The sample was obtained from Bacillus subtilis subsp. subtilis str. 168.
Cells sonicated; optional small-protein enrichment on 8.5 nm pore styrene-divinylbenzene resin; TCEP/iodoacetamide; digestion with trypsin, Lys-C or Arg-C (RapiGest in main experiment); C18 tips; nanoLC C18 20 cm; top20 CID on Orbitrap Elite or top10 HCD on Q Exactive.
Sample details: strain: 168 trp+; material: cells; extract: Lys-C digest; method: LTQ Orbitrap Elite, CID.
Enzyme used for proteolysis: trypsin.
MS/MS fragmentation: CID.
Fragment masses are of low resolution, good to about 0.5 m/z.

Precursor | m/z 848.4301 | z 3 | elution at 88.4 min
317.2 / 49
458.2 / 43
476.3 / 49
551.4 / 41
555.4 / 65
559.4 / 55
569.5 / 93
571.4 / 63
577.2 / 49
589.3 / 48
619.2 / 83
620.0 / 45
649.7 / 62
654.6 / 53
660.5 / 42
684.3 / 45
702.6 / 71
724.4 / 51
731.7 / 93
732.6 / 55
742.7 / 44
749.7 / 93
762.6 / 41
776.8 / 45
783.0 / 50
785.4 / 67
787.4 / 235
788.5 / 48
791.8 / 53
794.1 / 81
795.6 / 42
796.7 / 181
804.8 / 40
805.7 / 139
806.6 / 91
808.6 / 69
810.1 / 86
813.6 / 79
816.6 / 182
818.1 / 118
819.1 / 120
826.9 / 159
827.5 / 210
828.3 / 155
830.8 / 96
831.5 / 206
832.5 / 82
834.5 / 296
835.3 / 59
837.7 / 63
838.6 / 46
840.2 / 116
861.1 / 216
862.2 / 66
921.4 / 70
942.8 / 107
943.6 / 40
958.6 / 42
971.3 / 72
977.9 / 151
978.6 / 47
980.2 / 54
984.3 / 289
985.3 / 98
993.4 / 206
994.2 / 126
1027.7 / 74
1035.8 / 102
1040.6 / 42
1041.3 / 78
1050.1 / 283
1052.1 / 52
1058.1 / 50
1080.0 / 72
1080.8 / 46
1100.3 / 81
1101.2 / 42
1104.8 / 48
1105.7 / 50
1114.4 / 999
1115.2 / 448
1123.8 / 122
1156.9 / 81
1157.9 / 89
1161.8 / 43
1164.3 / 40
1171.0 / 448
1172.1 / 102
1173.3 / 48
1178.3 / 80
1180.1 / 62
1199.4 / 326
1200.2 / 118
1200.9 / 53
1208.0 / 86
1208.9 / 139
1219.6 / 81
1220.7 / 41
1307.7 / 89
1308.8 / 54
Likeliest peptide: [+57.0215]-LYRSFRQEVPEEEYTIELGK
Confidence in the match: 65%
Other contenders: another sequence or form (prob. 35%)
Measured neutral mass: 2542.268 Da
Fragment matches: 1114.4 [b17++], 1171.0 [b18++], 1199.4 [b19++], 984.3 [y16++ or b15-H2O++], 787.4 [b12-H2O++], 861.1 [b13++], 993.4 [b15++], 796.7 [b12++], 942.8 [b14++], 569.5 [b8++], 1307.7 [y11], 619.2 [b9++], 1219.6 [b9-NH3], 1027.7 [y17++], 1308.8 [y11 isotope], 724.4 [b5], 577.2 [b4], 317.2 [y3], 660.5 [y6], 1220.7 [b9-NH3 isotope]